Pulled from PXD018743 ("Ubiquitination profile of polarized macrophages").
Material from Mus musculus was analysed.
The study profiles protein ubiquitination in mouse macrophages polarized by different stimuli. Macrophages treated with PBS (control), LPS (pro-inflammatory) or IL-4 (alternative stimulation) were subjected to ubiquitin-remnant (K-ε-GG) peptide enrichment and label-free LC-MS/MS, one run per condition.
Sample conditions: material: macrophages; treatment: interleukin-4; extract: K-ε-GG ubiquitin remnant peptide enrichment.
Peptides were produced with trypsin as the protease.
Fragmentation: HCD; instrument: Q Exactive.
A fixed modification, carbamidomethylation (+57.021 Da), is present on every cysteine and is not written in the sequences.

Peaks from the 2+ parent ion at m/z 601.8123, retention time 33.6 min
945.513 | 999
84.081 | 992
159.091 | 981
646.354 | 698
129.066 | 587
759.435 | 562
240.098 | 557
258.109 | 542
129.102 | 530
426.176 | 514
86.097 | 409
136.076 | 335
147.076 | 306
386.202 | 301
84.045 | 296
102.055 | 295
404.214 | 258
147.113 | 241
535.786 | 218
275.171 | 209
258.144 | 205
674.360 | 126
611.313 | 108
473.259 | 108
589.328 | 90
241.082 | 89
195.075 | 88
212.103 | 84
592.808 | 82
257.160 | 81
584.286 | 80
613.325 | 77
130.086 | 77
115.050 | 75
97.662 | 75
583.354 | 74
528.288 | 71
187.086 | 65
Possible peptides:
- EQWLK[+114.0429]EQK (almost certain)
Mods: a diglycine remnant of ubiquitin on K5
Intensity explained: 80%
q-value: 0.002
Order taken from the database: E1-Q2
Annotated peaks:
945.513 | 999 <y6>
84.081 | 992 <imm(K-NH3)>
159.091 | 981 <imm(W)>
646.354 | 698 <y4>
129.066 | 587 <unknown>
759.435 | 562 <y5>
240.098 | 557 <b2-H2O>
258.109 | 542 <b2>
129.102 | 530 <y1-H2O>
426.176 | 514 <b3-H2O>
86.097 | 409 <imm(L/I)>
136.076 | 335 <unknown>
147.076 | 306 <unknown>
386.202 | 301 <y3-H2O>
84.045 | 296 <imm(E-H2O)>
102.055 | 295 <a1>
404.214 | 258 <y3>
147.113 | 241 <y1>
535.786 | 218 <unknown>
275.171 | 209 <y2>
258.144 | 205 <y2-NH3>
674.360 | 126 <unknown>
611.313 | 108 <unknown>
473.259 | 108 <y6++>
589.328 | 90 <unknown>
241.082 | 89 <b2-NH3>
195.075 | 88 <unknown>
212.103 | 84 <unknown>
592.808 | 82 <precursor-H2O++>
257.160 | 81 <y2-H2O>
584.286 | 80 <unknown>
613.325 | 77 <internal LK[+114.0429]EQ>
130.086 | 77 <y1-NH3>
115.050 | 75 <unknown>
97.662 | 75 <unknown>
583.354 | 74 <unknown>
528.288 | 71 <y7-H2O++>
187.086 | 65 <unknown>